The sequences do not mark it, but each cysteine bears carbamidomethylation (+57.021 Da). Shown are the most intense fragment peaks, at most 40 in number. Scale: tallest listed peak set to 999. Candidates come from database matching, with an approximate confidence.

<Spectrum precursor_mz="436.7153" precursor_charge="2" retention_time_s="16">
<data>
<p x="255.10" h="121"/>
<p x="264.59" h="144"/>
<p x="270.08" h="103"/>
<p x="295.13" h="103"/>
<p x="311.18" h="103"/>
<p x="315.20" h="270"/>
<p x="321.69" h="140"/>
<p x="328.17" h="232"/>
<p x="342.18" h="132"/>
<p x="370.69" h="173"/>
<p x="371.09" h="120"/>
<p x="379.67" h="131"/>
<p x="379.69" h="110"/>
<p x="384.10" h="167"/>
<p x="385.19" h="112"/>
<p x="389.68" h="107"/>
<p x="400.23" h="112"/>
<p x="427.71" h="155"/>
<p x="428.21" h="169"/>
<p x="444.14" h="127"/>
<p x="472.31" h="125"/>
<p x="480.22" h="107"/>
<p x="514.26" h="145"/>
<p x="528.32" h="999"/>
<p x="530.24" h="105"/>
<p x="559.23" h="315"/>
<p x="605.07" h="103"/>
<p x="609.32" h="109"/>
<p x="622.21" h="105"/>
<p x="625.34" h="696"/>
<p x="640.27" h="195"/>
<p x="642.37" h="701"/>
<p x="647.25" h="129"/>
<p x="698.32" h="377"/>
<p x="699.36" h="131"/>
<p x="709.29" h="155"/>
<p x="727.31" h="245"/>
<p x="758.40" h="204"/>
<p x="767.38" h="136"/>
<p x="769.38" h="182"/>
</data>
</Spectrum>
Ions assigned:
- y_3 +PAK, 315.20
- y_5 +GR, 528.32
- y_6 +N, 642.37
- y_6²⁺, 321.69
- y_6-NH3, 625.34
- y_7-NH3²⁺, 370.69
- b_7-NH3, 709.29
- prec-H2O²⁺, 427.71
- prec-NH3²⁺, 428.21
- NGR internal, 328.17
Peptide candidates: {"DDNGRPAK": "probable"}
Modified residues: none | Chemical formula: C34H57N13O14 | Monoisotopic mass: 871.4148 Da | Error: +1.4 ppm | Matched intensity: 46% | Cleavages seen: 3 of 7 | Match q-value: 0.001 | Precursor neutral mass: 871.416 Da | Order not fixed by the main ion series: G4-R5, P6-K8

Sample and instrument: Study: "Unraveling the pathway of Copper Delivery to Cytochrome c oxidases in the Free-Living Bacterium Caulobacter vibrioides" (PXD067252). Material from Caulobacter vibrioides NA1000 was analysed. Recorded for this sample: strain: NA1000; material: whole cells. Digestion enzyme: trypsin. Instrument of acquisition: timsTOF Pro.